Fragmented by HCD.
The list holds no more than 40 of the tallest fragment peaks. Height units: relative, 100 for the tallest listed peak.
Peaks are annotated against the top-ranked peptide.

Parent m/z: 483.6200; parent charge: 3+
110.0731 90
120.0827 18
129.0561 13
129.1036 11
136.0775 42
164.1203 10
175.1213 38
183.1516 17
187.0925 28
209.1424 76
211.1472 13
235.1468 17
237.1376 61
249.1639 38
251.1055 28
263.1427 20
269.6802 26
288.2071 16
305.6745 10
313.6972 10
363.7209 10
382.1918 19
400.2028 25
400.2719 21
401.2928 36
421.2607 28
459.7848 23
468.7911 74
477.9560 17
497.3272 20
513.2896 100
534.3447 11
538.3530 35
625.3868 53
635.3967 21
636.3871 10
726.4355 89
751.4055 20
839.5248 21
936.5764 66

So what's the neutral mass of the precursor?
It is 1447.838 Da, since (m/z − 1.00728) × 3 gives that value.

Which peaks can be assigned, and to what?
175.12 y1 +R
288.21 y2 +L
401.29 y3 +I
538.35 y4 +H
269.68 y4 2+
625.39 y5 +S
726.44 y6 +T
363.72 y6 2+
839.52 y7 +L
936.58 y8 +P
468.79 y8 2+
237.14 b2 +HV
400.20 b3 +Y
513.29 b4 +L
305.67 b5 2+ +P
459.78 y8-H2O 2+
382.19 b3-H2O
209.14 a2
183.15 internal-LP-CO
211.15 internal-LP
235.15 internal-VY-CO
263.14 internal-VY
110.07 immonium H
136.08 immonium Y

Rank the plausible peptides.
1. HVYLPLTSHILR (0.99)

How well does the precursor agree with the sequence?
Using the theoretical m/z of 483.6173, one obtains an error of +5.7 ppm.

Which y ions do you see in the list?
y1, y2, y3, y4, y5, y6, y7 and y8.